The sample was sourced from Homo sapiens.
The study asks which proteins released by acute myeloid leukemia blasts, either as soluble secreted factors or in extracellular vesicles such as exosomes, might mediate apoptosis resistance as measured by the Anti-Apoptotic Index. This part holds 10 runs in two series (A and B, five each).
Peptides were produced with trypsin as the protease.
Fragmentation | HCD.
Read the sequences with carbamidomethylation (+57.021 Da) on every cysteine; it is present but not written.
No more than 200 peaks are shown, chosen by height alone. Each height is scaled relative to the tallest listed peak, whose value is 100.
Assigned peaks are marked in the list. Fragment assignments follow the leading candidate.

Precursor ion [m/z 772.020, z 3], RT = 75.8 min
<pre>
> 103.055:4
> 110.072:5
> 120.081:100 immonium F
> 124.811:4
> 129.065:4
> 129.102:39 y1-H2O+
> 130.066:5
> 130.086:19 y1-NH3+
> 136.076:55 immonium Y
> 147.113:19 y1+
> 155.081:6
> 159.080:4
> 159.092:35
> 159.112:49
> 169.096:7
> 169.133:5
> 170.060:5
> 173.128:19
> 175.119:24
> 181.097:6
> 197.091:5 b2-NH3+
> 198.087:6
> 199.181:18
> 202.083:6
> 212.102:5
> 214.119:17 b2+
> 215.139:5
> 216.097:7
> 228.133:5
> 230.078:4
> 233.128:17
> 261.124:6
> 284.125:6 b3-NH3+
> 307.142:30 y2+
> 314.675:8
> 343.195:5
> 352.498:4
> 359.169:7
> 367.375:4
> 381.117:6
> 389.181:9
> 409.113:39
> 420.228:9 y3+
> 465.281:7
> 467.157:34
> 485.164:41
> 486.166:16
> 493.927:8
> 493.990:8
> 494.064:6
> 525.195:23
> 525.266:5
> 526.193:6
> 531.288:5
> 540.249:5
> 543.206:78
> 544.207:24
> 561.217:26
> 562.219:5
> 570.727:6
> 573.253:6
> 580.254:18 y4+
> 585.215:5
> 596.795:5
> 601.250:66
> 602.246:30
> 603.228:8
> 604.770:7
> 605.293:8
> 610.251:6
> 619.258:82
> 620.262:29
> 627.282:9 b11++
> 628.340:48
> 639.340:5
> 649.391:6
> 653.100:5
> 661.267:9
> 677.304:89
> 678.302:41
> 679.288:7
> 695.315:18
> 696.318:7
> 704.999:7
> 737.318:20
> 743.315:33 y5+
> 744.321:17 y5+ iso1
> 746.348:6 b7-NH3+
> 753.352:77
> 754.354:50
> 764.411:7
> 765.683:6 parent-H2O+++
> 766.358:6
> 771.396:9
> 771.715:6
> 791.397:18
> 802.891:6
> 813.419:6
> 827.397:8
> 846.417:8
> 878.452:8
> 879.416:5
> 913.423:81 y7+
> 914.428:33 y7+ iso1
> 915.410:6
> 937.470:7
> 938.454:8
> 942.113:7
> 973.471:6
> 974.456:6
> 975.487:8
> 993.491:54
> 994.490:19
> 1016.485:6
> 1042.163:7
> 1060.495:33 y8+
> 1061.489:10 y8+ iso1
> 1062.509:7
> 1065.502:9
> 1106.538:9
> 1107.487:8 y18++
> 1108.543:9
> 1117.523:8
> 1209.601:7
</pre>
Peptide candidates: {"VNSGNKYNDNFFGLYCICK isolated at M+1": "90%"}
Formula: C102H149N27O31S2 | Calculated monoisotopic mass: 2312.0354 Da | Intensity explained: 26% | Bond coverage: 9 of 18 | Protein: Putative E3 ubiquitin-protein ligase UBR7 (UBR7, Q8N806) | Residues: 120-138 | Protein's organism: Homo sapiens | Order not shown by the fragments: S3-F11, G13-L14